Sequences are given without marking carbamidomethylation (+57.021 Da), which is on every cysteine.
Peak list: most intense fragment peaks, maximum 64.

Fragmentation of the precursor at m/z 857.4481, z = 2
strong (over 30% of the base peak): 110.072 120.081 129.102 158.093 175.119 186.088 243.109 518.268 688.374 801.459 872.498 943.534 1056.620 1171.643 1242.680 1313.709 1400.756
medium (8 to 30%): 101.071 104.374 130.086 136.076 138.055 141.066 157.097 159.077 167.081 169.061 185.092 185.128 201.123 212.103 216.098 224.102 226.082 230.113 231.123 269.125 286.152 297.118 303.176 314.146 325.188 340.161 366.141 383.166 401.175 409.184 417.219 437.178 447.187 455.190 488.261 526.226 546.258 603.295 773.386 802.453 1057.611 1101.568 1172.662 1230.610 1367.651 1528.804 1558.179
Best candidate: NAGASAADLAALGITNQR
Confidence: 0.99
Competing matches: -
Chemical formula: C70H120N24O26; Theoretical neutral mass: 1712.8806 Da; Precursor mass error: +0.6 ppm; Intensity explained: 67%; Cleavages seen: 15 of 17; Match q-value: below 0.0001; Protein: Glycerol kinase (glpK, Q7WF38); Taxon: Bordetella bronchiseptica; Neutral mass: 1712.882 Da
Ions assigned: 101.071: immonium Q, 141.066: AS-H2O internal, 158.093: a2, 159.077: AS internal, 169.061: b2-NH3, 175.119: y1, 185.128: LA internal, 186.088: b2, 212.103: ASA-H2O internal, 216.098: TN internal, 226.082: b3-NH3, 230.113: ASA internal, 243.109: b3, 286.152: y2-NH3, 297.118: b4-NH3, 303.176: y2, 314.146: b4, 383.166: b5-H2O, 401.175: b5, 417.219: y3, 455.190: b6-NH3, 518.268: y4, 526.226: b7-NH3, 688.374: y6, 801.459: y7, 872.498: y8, 943.534: y9, 1056.620: y10, 1171.643: y11, 1242.680: y12, 1313.709: y13, 1400.756: y14, 1528.804: y16
Likely interfering peptide: PSFDVVSEVDKHELTNAVDQANR, 3+, precursor 857.42. Ions: 185.092: b2, 447.187: b4, 488.261: y4, 546.258: b5, 773.386: y7, 1101.568: y10, 1230.610: y11

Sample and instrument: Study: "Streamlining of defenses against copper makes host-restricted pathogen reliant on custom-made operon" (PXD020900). Origin (species): Bordetella bronchiseptica. The sample: material: cells; medium: Stainer-Scholte medium. The digestion used trypsin. Measured on Q Exactive.